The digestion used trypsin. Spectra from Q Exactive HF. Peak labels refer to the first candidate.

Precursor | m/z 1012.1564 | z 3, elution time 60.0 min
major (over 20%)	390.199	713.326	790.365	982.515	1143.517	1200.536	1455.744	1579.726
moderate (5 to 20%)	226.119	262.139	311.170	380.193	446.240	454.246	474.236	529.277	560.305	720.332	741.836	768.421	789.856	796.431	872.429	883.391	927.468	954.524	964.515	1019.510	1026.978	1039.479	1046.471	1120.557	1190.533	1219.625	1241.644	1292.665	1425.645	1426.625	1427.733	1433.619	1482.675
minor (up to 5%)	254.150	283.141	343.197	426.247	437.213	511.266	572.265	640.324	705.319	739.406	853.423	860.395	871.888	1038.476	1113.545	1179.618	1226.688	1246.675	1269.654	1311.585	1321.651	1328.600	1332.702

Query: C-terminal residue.
Lysine, K.

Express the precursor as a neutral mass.
The expression (m/z − 1.00728) × 3 evaluates to 3033.447 Da.

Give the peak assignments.
ion	m/z
internal PQ	226.119
internal PVG	254.150
y2	262.139
internal GPQ	283.141
b3	343.197
internal PGPQ	380.193
y4	390.199
internal PGPQG	437.213
internal GWPI	454.246
b4-H2O	511.266
b4	529.277
y6	560.305
y10 2+	572.265
y13 2+	713.326
y7	720.332
y14 2+	741.836
y15 2+	790.365
y16 2+	871.888
y8	883.391
y9	1046.471
y10	1143.517
y11	1200.536
b12	1292.665
y12-NH3	1311.585
y12	1328.600
y13	1425.645
b13	1455.744
y14	1482.675
y15	1579.726

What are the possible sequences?
* DVKWPVGWPIGGYPGPQGPYYC(cam)GIGADK (confidence 0.99)

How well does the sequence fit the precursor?
The m/z should be 1012.1567 in theory, so the error is -0.3 ppm.

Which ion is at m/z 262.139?
The ion y2 accounts for m/z 262.139: the last 2 residues (DK), charge 1+.